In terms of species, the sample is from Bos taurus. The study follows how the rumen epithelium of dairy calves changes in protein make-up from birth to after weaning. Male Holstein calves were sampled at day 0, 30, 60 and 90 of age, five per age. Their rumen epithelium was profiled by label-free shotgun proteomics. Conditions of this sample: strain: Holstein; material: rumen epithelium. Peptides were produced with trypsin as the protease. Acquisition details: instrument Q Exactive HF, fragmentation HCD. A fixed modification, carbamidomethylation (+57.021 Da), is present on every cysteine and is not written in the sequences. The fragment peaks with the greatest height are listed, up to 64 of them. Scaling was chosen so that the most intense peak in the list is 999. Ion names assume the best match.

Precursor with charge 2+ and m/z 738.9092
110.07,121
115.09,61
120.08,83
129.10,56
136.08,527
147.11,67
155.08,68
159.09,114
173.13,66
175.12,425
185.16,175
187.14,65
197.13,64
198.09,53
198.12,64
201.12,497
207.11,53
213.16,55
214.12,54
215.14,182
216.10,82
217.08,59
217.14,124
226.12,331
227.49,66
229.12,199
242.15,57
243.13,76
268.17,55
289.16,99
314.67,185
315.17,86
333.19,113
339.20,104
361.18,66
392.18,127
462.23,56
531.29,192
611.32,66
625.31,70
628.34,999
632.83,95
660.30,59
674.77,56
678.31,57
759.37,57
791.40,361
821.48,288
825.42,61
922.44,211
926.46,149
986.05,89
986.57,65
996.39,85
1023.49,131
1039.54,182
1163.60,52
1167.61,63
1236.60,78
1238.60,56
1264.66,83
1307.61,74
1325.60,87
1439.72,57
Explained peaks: 147.11 = y1 +K; 333.19 = y2 +W; 462.23 = y3 +E; 625.31 = y4 +Y; 825.42 = y6 +SI; 926.46 = y7 +T; 1039.54 = y8 +I; 1167.61 = y9 +Q; 1264.66 = y10 +P; 632.83 = y10(2+); 213.16 = b2 +LV; 129.10 = y1-18; 185.16 = a2; 339.20 = internal PQI; 136.08 = immonium Y; 159.09 = immonium W
Peptide: LVPQITSIYEWK 99%
Elemental formula: C71H109N15O19
Monoisotopic mass: 1475.8024 Da
Precursor error: +1.0 ppm
Backbone bonds with an ion: 9 of 11
Protein: Protein CutA (CUTA, P69678)
Organism: Bos taurus
Specificity: one end was not made by the enzyme